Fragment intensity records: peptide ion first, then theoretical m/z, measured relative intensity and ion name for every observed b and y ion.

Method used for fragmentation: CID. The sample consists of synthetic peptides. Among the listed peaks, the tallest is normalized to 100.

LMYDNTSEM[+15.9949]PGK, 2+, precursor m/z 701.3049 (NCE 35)
204.134   1 "y2"
245.132   18 "b2"
301.187   50 "y3"
408.195   7 "b3"
440.197   1 "y8^2+"
448.222   28 "y4"
523.222   14 "b4"
577.265   14 "y5"
579.243   92 "y10^2+"
637.265   13 "b5"
644.763   14 "y11^2+"
664.297   39 "y6"
738.313   8 "b6"
765.345   27 "y7"
825.345   3 "b7"
879.388   32 "y8"
954.387   12 "b8"
994.415   45 "y9"
1101.423   57 "b9"
1157.478   100 "y10"
1198.475   1 "b10"
1255.497   5 "b11"
1288.518   2 "y11"

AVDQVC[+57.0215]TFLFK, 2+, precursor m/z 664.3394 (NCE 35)
286.140   7 "b3"
294.181   35 "y2"
328.194   1 "y5^2+"
407.265   26 "y3"
408.210   5 "y6^2+"
414.198   12 "b4"
513.267   36 "b5"
521.773   6 "y8^2+"
554.334   17 "y4"
579.287   67 "y9^2+"
628.821   9 "y10^2+"
655.381   83 "y5"
673.297   3 "b6"
774.345   8 "b7"
815.412   100 "y6"
914.480   41 "y7"
921.413   15 "b8"
1034.498   39 "b9"
1042.539   13 "y8"
1157.566   39 "y9"
1181.566   19 "b10"
1256.634   1 "y10"

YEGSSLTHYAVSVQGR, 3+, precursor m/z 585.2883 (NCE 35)
175.119   1 "y1"
230.137   1 "y4^2+"
232.140   1 "y2"
273.653   1 "y5^2+"
293.113   8 "b2"
323.188   1 "y6^2+"
350.135   1 "b3"
360.199   2 "y3"
437.167   1 "b4"
438.198   1 "b8^2+"
440.238   1 "y8^2+"
459.267   2 "y4"
508.767   2 "y9^2+"
519.730   1 "b9^2+"
524.199   1 "b5"
546.299   8 "y5"
555.249   4 "b10^2+"
559.291   4 "y10^2+"
604.783   3 "b11^2+"
615.833   2 "y11^2+"
637.283   1 "b6"
645.368   5 "y6"
648.299   1 "b12^2+"
659.349   5 "y12^2+"
697.833   1 "b13^2+"
702.865   4 "y13^2+"
716.405   2 "y7"
731.376   100 "y14^2+"
738.330   1 "b7"
790.373   1 "b15^2+"
795.897   10 "y15^2+"
875.389   1 "b8"
879.468   1 "y8"
1016.527   1 "y9"
1038.453   1 "b9"
1109.490   1 "b10"
1117.575   1 "y10"
1208.558   1 "b11"
1230.659   1 "y11"
1295.590   1 "b12"
1394.659   1 "b13"
1579.739   1 "b15"

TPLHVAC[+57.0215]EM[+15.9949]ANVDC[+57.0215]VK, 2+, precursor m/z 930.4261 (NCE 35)
312.192   2 "b3"
406.212   19 "y3"
449.251   13 "b4"
476.715   7 "y8^2+"
521.239   19 "y4"
528.236   1 "b9^2+"
541.236   1 "y9^2+"
548.319   22 "b5"
619.356   18 "b6"
620.307   6 "y5"
620.776   5 "b11^2+"
621.252   5 "y10^2+"
656.770   2 "y11^2+"
670.310   7 "b12^2+"
706.304   1 "y12^2+"
727.824   4 "b13^2+"
734.350   18 "y6"
774.834   93 "y13^2+"
779.387   13 "b7"
805.387   13 "y7"
807.839   9 "b14^2+"
831.376   39 "y14^2+"
857.373   11 "b15^2+"
879.902   10 "y15^2+"
908.429   66 "b8"
952.423   12 "y8"
1055.465   10 "b9"
1081.465   12 "y9"
1126.502   12 "b10"
1240.545   9 "b11"
1241.496   31 "y10"
1312.533   100 "y11"
1339.613   20 "b12"
1411.601   41 "y12"
1454.640   16 "b13"
1548.660   10 "y13"
1614.671   3 "b14"
1661.744   2 "y14"
1713.739   3 "b15"

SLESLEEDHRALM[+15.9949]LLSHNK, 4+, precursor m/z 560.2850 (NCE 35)
162.420   1 "y4^3+"
200.115   1 "y5^3+"
201.123   75 "b2"
243.127   8 "y4^2+"
261.156   12 "y2"
324.516   1 "y8^3+"
330.166   18 "b3"
348.195   3 "y9^3+"
356.211   3 "y6^2+"
398.215   8 "y3"
399.523   5 "b10^3+"
400.229   4 "y10^3+"
417.198   14 "b4"
423.202   1 "b11^3+"
429.729   9 "y7^2+"
445.915   50 "y11^3+"
484.258   20 "y12^3+"
485.247   64 "y4"
486.271   24 "y8^2+"
509.908   34 "b13^3+"
521.789   18 "y9^2+"
527.272   39 "y13^3+"
530.282   10 "b5"
570.286   37 "y14^3+"
585.298   6 "b15^3+"
598.331   21 "y5"
599.840   14 "y10^2+"
607.981   100 "y15^3+"
614.308   12 "b16^3+"
634.299   2 "b11^2+"
659.325   79 "b6"
659.995   32 "b17^3+"
668.369   86 "y11^2+"
690.841   20 "b12^2+"
698.009   23 "b18^3+"
711.415   13 "y6"
717.700   60 "y18^3+"
725.883   10 "y12^2+"
764.359   25 "b13^2+"
788.367   5 "b7"
820.901   75 "b14^2+"
854.925   16 "y14^2+"
858.450   6 "y7"
877.443   9 "b15^2+"
903.394   6 "b8"
911.467   2 "y15^2+"
920.959   3 "b16^2+"
954.983   1 "y16^2+"
971.534   2 "y8"
1042.571   1 "y9"

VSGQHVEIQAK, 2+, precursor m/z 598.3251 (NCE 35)
187.108   6 "b2"
218.150   9 "y2"
244.129   1 "b3"
255.127   1 "b5^2+"
344.205   1 "y6^2+"
346.208   9 "y3"
369.182   12 "b7^2+"
372.188   6 "b4"
412.735   23 "y7^2+"
425.725   1 "b8^2+"
459.293   28 "y4"
476.764   2 "y8^2+"
489.754   8 "b9^2+"
505.275   58 "y9^2+"
509.247   24 "b5"
525.272   3 "b10^2+"
548.791   78 "y10^2+"
588.335   100 "y5"
608.315   17 "b6"
687.404   48 "y6"
737.358   24 "b7"
824.462   60 "y7"
850.442   21 "b8"
952.521   2 "y8"
978.500   21 "b9"
1009.543   9 "y9"
1049.537   22 "b10"
1096.575   3 "y10"

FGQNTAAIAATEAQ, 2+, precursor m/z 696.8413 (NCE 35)
205.097   1 "b2"
218.114   3 "y2"
333.156   1 "b3"
347.156   3 "y3"
447.199   2 "b4"
448.204   17 "y4"
519.241   22 "y5"
548.246   2 "b5"
590.278   100 "y6"
619.283   7 "b6"
690.321   1 "b7"
703.362   3 "y7"
774.399   12 "y8"
803.405   72 "b8"
845.436   3 "y9"
874.442   22 "b9"
945.479   21 "b10"
946.484   14 "y10"
1046.526   6 "b11"
1060.527   1 "y11"
1175.569   5 "b12"
1188.585   1 "y12"
1245.607   1 "y13"
1246.606   12 "b13"

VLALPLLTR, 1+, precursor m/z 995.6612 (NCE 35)
276.167   1 "y2"
284.197   7 "b3"
389.251   6 "y3"
397.281   17 "b4"
494.334   63 "b5"
502.335   8 "y4"
599.388   84 "y5"
607.418   100 "b6"
712.472   44 "y6"
720.502   18 "b7"
783.509   35 "y7"
821.549   10 "b8"
896.593   8 "y8"

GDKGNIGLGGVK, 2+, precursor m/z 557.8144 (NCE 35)
173.056   1 "b2"
246.181   1 "y2"
301.151   2 "b3"
303.203   3 "y3"
321.664   1 "b7^2+"
322.211   1 "y7^2+"
358.172   4 "b4"
360.224   14 "y4"
378.206   1 "b8^2+"
379.232   1 "y8^2+"
407.743   1 "y9^2+"
435.227   1 "b10^2+"
471.790   100 "y10^2+"
472.215   100 "b5"
473.308   8 "y5"
529.304   6 "y11^2+"
530.330   51 "y6"
585.299   17 "b6"
642.321   2 "b7"
643.414   18 "y7"
755.405   6 "b8"
757.457   16 "y8"
812.426   2 "b9"
814.478   92 "y9"
869.448   3 "b10"
942.573   2 "y10"
968.516   11 "b11"

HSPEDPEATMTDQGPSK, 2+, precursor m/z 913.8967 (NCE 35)
322.151   1 "b3"
331.198   1 "y3"
388.219   2 "y4"
432.180   1 "b8^2+"
432.200   1 "y8^2+"
451.194   1 "b4"
482.704   1 "b9^2+"
516.278   8 "y5"
548.224   22 "b10^2+"
566.221   30 "b5"
582.764   1 "y11^2+"
631.290   2 "y12^2+"
631.305   2 "y6"
656.262   1 "b12^2+"
663.273   1 "b6"
688.804   1 "y13^2+"
720.291   1 "b13^2+"
732.352   4 "y7"
748.802   2 "b14^2+"
792.316   7 "b7"
797.328   2 "b15^2+"
801.851   13 "y15^2+"
840.844   1 "b16^2+"
845.367   16 "y16^2+"
863.353   6 "b8"
863.393   6 "y8"
964.401   5 "b9"
964.440   5 "y9"
1035.478   5 "y10"
1095.441   2 "b10"
1164.520   1 "y11"
1196.489   1 "b11"
1261.573   100 "y12"
1311.516   14 "b12"
1376.600   5 "y13"
1439.574   2 "b13"
1496.596   1 "b14"
1505.642   1 "y14"
1602.695   31 "y15"
1680.681   1 "b16"
1689.727   1 "y16"